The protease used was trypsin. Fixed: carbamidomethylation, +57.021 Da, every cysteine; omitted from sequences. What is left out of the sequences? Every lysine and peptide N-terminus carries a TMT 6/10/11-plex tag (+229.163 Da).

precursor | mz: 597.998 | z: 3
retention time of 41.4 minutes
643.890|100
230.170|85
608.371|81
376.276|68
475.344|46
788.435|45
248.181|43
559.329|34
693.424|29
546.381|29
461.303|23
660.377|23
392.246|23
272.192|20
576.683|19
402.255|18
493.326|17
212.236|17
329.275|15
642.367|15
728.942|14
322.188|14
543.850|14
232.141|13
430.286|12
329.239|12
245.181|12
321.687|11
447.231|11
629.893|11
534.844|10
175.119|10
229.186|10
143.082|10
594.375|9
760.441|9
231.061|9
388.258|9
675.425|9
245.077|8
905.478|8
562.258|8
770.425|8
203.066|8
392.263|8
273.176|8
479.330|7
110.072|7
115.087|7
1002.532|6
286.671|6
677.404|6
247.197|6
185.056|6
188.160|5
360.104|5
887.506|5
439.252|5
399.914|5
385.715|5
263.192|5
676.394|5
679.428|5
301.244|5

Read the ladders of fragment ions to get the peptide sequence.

The neutral mass calculated from the precursor m/z 597.998 and charge 3+ is 1790.972 Da.

We read the y series from the C-terminus, starting from water plus a proton (19.018):
y1 376.276: +357.258 = K(+229.16)
y2 475.344: +99.068 = V
y3 546.381: +71.037 = A
y4 675.425: +129.044 = E
y6 905.478: +230.053 = maybe D + D
Final y -> MH+: 886.50 = a stretch that the mass alone does not identify

b ladder, starting at 1.007 for a proton, read from the N-terminus:
b1 329.239: +328.232 = V with the terminal +229.16
b2 430.286: +101.047 = T
b3 559.329: +129.043 = E
b4 660.377: +101.048 = T
b5 788.435: +128.058 = Q
b6 887.506: +99.071 = V
b7 1002.532: +115.026 = D

Between the cleavages of b 1002.532 and y 675.425, by the precursor mass: 115.03 = D

Sequence matched: VTETQVDDEAVK (theoretical mass 1790.967 Da).

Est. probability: 0.99
Peaks accounted for: {"tag ion": 230.170, "y(1)": 376.276, "y(2)": 475.344, "b(5)": 788.435, "b(3)": 559.329, "y(3)": 546.381, "b(4)": 660.377, "b(4)-H2O": 642.367, "b(2)": 430.286, "b(1)": 329.239, "a(5)": 760.441, "y(4)": 675.425, "y(6)": 905.478, "b(5)-H2O": 770.425, "b(7)": 1002.532, "DDE internal": 360.104, "b(6)": 887.506, "a(1)": 301.244}